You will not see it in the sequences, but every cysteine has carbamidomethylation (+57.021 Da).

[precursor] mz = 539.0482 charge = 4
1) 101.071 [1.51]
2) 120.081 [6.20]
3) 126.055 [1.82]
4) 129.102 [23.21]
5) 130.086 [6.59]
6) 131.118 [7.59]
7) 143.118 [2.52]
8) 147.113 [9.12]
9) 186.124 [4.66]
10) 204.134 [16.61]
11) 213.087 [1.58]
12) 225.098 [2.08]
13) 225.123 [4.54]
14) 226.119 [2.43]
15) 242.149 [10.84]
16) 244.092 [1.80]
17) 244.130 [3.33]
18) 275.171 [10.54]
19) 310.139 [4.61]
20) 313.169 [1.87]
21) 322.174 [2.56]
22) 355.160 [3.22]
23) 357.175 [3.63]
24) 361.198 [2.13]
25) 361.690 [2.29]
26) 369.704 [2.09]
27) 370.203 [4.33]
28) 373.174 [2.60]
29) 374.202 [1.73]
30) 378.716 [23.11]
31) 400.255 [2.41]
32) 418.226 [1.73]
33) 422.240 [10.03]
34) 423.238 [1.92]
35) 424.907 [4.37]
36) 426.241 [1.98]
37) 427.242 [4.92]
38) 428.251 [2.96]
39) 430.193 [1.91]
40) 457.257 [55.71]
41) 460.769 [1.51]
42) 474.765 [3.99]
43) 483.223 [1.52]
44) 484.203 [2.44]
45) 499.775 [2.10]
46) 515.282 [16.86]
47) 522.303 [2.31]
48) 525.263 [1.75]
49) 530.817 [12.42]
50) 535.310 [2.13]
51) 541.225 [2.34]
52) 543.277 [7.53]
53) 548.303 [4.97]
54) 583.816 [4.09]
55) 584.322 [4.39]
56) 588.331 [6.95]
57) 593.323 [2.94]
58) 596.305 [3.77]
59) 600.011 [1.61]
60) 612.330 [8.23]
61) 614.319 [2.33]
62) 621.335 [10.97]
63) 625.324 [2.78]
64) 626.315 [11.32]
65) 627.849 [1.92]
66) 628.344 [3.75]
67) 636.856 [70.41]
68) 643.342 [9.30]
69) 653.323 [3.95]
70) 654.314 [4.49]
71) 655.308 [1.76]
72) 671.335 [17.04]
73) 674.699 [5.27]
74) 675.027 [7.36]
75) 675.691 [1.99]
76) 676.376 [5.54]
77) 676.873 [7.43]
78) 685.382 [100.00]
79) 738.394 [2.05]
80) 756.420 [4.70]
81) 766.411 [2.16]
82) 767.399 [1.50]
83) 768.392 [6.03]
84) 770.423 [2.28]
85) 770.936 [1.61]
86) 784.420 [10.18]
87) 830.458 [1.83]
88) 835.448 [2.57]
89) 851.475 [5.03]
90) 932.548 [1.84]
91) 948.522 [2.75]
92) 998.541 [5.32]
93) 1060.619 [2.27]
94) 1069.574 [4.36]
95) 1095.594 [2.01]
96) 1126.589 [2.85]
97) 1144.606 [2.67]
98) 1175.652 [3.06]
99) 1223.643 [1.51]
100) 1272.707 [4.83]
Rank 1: IQDKEGIPPDQQRLIFAGK
Confidence in the match: very strong
PTMs: none; Chemical formula: C96H157N27O29; Bonds covered: 12 of 18; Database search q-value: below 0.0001; Neutral mass: 2152.164 Da
Assigned peaks: 685.382 -> y12²⁺, 636.856 -> y11²⁺, 457.257 -> y12³⁺, 129.102 -> y1-H2O, 671.335 -> b6, 204.134 -> y2, 530.817 -> y9²⁺, 242.149 -> b2, 275.171 -> y3, 784.420 -> b7, 422.240 -> y4, 643.342 -> a6, 147.113 -> y1, 676.873 -> y12-NH3²⁺, 588.331 -> y10²⁺, 130.086 -> y1-NH3, 120.081 -> Imm-F, 676.376 -> y12-H2O²⁺, 1272.707 -> y11, 756.420 -> a7, 186.124 -> y2-H2O, 310.139 -> internal PPD, 225.123 -> b2-NH3, 654.314 -> b6-NH3, 424.907 -> y11³⁺, 653.323 -> b6-H2O, 596.305 -> b5-H2O, 628.344 -> y11-NH3²⁺, 357.175 -> b3, 244.130 -> internal DK, 355.160 -> internal DKE-H2O, 1175.652 -> y10, 428.251 -> internal KEGI, 373.174 -> internal DKE, 614.319 -> b5, 522.303 -> y9-NH3²⁺, 1060.619 -> y9, 766.411 -> b7-H2O, 627.849 -> y11-H2O²⁺, 430.193 -> internal DKEG, 244.092 -> internal QD, 213.087 -> internal PD, 101.071 -> Imm-Q, 767.399 -> b7-NH3

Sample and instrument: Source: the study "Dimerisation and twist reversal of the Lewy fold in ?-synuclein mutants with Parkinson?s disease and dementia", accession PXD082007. The sample under study is from Homo sapiens. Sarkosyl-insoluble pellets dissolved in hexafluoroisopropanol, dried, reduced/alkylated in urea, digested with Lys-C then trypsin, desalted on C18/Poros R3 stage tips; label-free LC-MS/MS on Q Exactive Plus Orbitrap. Conditions of this sample: material: brain; extract: sarkosyl-insoluble fraction; clinical group: Parkinson's disease; method: label-free LC-MS/MS, Q Exactive Plus. The proteins had been digested by trypsin. Ions fragmented via HCD.